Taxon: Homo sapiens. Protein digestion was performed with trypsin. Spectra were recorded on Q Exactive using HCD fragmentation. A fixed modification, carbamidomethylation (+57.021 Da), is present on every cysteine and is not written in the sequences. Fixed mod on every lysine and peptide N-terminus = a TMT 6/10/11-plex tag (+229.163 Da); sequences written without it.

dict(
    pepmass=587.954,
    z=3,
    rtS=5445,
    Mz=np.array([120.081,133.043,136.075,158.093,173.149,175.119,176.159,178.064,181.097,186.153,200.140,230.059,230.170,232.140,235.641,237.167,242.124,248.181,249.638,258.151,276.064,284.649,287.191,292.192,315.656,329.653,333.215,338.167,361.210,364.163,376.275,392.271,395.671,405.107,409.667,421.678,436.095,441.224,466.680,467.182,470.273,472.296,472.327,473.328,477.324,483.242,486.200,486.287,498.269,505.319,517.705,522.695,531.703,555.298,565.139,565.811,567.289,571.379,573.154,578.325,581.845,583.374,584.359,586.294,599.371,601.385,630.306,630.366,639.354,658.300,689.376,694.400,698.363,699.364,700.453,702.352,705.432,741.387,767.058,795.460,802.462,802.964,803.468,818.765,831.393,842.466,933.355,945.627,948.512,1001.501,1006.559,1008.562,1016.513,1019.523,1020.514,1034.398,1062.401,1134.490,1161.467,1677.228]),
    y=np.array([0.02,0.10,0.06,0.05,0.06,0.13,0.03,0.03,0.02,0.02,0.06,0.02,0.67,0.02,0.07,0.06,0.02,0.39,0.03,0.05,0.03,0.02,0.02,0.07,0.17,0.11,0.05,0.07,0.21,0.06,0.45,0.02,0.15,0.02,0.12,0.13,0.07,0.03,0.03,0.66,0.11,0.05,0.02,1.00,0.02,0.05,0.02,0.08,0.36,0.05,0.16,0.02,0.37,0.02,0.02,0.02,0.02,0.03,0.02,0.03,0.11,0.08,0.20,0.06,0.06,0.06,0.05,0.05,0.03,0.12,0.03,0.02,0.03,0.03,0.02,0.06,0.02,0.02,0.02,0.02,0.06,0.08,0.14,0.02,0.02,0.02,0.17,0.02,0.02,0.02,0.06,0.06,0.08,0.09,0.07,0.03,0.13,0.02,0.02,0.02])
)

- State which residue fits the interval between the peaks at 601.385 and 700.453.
  The spacing comes out at 99.068. That corresponds to valine (V), residue mass 99.068.

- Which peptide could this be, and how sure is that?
  1. MHCCDEVQPK 99%

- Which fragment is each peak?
  immonium C(cam) = 133.043; whole tag = 230.170; y2++ = 237.167; b2++ = 249.638; internal-CD = 276.064; b3++ = 329.653; a1 = 333.215; b1 = 361.210; y1 = 376.275; internal-CDE = 405.107; b4++ = 409.667; internal-CCD = 436.095; b5++ = 467.182; a2 = 470.273; y2 = 473.328; b2 = 498.269; b6-H2O++ = 522.695; b6++ = 531.703; internal-CCDE = 565.139; internal-HCCD = 573.154; y3-H2O = 583.374; y3-NH3 = 584.359; y3 = 601.385; a3 = 630.306; b3 = 658.300; y4 = 700.453; b5 = 933.355; a6 = 1034.398; b6 = 1062.401; b7 = 1161.467

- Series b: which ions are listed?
  b1, b2, b3, b4, b5, b6 and b7.

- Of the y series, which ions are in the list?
  y1, y2, y3 and y4.

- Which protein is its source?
  DNA replication licensing factor MCM6 (MCM6, Q14566), residues 634 to 643.